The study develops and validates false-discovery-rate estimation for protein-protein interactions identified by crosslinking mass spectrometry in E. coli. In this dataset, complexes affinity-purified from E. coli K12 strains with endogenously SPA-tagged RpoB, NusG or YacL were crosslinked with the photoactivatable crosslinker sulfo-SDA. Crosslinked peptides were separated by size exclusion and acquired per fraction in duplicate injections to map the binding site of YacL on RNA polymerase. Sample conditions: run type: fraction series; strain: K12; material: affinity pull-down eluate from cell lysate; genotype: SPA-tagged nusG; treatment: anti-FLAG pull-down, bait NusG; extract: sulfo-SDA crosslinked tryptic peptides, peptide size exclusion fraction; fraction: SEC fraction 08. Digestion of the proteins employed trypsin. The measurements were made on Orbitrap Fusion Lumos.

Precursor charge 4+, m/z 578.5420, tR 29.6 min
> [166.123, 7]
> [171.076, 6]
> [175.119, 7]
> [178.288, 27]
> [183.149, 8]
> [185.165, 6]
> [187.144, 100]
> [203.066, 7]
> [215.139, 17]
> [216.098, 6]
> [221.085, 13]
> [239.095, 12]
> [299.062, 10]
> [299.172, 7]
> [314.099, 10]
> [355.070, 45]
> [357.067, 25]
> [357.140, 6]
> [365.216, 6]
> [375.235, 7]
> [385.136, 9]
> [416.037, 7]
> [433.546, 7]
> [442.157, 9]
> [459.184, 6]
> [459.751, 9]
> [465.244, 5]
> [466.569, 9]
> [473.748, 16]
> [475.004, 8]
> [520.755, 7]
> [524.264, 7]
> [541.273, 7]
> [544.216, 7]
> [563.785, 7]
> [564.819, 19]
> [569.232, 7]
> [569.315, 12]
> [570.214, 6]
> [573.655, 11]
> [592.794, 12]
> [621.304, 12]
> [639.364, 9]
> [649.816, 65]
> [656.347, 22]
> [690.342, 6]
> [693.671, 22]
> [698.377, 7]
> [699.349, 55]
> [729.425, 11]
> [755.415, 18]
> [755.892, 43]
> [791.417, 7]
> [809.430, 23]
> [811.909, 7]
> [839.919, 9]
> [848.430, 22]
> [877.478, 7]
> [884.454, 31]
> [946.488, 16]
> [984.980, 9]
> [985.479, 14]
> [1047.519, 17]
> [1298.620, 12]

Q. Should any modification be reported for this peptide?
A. No, none.

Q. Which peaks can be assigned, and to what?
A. 175.119 y1 | 375.235 y3 | 569.315 y5 | 656.347 y6 | 755.415 y7 | 884.454 y8 | 1047.519 y9 | 524.264 y9^2 | 592.794 y10^2 | 621.304 y11^2 | 1298.620 y12 | 649.816 y12^2 | 433.546 y12^3 | 699.349 y13^2 | 466.569 y13^3 | 755.892 y14^2 | 848.430 y16^2 | 984.980 y19^2 | 215.139 b2 | 690.342 y13-H2O^2 | 839.919 y16-NH3^2 | 187.144 a2 | 203.066 internal SD | 216.098 internal QS | 299.172 internal GQL | 985.479 y19^2 isotope

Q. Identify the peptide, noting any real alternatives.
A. TLQSDAGQLVGGHYEVSGHSIR (prob. 99%)

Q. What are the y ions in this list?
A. y1, y3, y5, y6, y7, y8, y9, y10, y11, y12, y13, y14, y16 and y19.

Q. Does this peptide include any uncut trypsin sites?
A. The peptide contains none.